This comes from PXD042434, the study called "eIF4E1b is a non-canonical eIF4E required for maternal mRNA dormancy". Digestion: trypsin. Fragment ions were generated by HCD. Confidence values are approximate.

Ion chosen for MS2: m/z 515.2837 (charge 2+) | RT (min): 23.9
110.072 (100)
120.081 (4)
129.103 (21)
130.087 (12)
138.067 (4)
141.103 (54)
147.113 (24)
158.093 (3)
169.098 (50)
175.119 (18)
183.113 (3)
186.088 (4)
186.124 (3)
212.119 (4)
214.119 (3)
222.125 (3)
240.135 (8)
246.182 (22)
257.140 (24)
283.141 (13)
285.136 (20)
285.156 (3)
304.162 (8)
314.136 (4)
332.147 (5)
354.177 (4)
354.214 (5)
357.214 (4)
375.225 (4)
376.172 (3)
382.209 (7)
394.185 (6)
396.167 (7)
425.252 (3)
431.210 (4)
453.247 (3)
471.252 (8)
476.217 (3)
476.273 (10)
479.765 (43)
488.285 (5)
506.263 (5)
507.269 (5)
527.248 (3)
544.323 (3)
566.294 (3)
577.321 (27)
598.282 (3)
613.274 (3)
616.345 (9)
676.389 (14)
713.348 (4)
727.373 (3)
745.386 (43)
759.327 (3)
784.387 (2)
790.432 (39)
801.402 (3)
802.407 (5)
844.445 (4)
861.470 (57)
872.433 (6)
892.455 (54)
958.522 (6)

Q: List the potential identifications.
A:
- APANVTTEVK [secure, 99%]

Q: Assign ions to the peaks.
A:
m/z 147.113: y1
m/z 246.182: y2
m/z 375.225: y3
m/z 476.273: y4
m/z 577.321: y5
m/z 676.389: y6
m/z 790.432: y7
m/z 861.470: y8
m/z 958.522: y9
m/z 479.765: y9 2+
m/z 169.098: b2
m/z 240.135: b3
m/z 354.177: b4
m/z 453.247: b5
m/z 784.387: b8
m/z 129.103: y1-H2O
m/z 130.087: y1-NH3
m/z 357.214: y3-H2O
m/z 844.445: y8-NH3
m/z 471.252: y9-NH3 2+
m/z 222.125: b3-H2O
m/z 141.103: a2
m/z 425.252: a5
m/z 158.093: int. AN-CO
m/z 186.088: int. AN
m/z 186.124: int. NV-CO
m/z 214.119: int. NV
m/z 283.141: int. PAN
m/z 285.156: int. ANV
m/z 314.136: int. TTE-H2O
m/z 332.147: int. TTE
m/z 382.209: int. PANV

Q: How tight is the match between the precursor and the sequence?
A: m/z calculated: 515.2824. Resulting error: +2.5 ppm.

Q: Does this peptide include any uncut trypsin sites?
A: None were missed.

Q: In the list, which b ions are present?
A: b2, b3, b4, b5 and b8.